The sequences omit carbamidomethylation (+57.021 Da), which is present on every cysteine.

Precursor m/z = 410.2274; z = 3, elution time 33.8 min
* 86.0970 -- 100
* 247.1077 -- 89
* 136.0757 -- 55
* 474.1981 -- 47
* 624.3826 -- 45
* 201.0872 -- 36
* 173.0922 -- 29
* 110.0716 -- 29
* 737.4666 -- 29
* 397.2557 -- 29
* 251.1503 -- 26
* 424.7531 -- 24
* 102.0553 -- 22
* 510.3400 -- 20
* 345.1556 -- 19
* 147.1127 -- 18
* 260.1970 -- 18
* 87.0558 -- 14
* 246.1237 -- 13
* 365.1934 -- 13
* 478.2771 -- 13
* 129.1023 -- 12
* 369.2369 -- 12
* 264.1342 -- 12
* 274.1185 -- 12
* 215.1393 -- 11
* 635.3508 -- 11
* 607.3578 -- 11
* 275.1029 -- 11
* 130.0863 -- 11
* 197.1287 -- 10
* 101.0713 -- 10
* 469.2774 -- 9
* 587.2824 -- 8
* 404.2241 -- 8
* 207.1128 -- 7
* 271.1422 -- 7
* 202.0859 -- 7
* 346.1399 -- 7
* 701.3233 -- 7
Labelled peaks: 147.11 y1 | 260.20 y2 | 397.26 y3 | 510.34 y4 | 624.38 y5 | 737.47 y6 | 369.24 y6²⁺ | 469.28 y8²⁺ | 129.10 y1-H2O | 130.09 y1-NH3 | 607.36 y5-NH3 | 424.75 y7-H2O²⁺ | 274.12 b2-H2O | 275.10 b2-NH3 | 345.16 b3-H2O | 346.14 b3-NH3 | 474.20 b4-H2O | 587.28 b5-H2O | 701.32 b6-H2O | 101.07 a1 | 264.13 a2 | 404.22 p-H2O³⁺ | 173.09 AE-CO internal | 201.09 AE internal | 251.15 LH internal | 365.19 NLH internal | 478.28 INLH internal | 86.10 immonium L/I | 87.06 immonium N | 102.06 immonium E | 110.07 immonium H | 136.08 immonium Y
Interpretation: QYAEINLHLK - 99%
Molecular formula: C56H89N15O16
Mass error: -0.7 ppm
Matched intensity: 82%
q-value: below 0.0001
Protein: Ribosome hibernation promoting factor (hpf, P28613)
Protein positions: 53-62
Order taken from the database: Q1-Y2, A3-E4

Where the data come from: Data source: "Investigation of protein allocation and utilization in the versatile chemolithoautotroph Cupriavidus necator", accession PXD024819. Sample species: Cupriavidus necator H16. Proteolytic enzyme: trypsin. The instrument was Q Exactive HF, and the fragmentation method was HCD.